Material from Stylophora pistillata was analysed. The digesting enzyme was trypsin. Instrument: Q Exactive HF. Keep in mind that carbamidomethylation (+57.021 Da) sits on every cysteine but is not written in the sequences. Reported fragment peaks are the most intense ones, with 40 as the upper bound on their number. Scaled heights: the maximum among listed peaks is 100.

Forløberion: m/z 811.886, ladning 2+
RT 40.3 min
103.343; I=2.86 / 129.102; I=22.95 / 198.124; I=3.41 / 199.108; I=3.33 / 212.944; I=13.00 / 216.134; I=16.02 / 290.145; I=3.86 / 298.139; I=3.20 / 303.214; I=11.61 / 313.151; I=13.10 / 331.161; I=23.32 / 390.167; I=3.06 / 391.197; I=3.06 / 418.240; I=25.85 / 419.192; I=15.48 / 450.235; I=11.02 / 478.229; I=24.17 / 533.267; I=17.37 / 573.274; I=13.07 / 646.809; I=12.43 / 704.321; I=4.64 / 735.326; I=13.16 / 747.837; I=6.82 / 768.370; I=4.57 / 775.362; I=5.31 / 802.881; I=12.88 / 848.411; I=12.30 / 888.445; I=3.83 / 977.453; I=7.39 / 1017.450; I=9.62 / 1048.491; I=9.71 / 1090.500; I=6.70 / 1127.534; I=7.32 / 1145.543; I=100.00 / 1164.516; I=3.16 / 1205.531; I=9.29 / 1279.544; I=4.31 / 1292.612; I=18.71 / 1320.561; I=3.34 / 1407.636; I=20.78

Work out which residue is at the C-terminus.
K = lysine.

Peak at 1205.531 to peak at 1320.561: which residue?
The gap equals 115.030 and corresponds to aspartate (D), which has a residue mass of 115.027.

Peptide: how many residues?
A total of 14 residues.

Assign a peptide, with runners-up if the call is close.
#1 SKDFPAEISDDDRK | almost certain

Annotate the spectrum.
129.10	y_1-H2O
198.12	b_2-H2O
199.11	b_2-NH3
216.13	b_2
298.14	internal-PAE
303.21	y_2
313.15	b_3-H2O
331.16	b_3
391.20	internal-KDF
418.24	y_3
450.24	a_4
478.23	b_4
533.27	y_4
573.27	y_10^2
646.81	y_11^2
704.32	y_12^2
735.33	y_6
768.37	y_13^2
775.36	b_7
802.88	parent-H2O^2
848.41	y_7
888.45	b_8
977.45	y_8
1048.49	y_9
1090.50	b_10
1127.53	y_10-H2O
1145.54	y_10
1205.53	b_11
1292.61	y_11
1320.56	b_12
1407.64	y_12

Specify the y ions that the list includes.
y2, y3, y4, y6, y7, y8, y9, y10, y11, y12 and y13.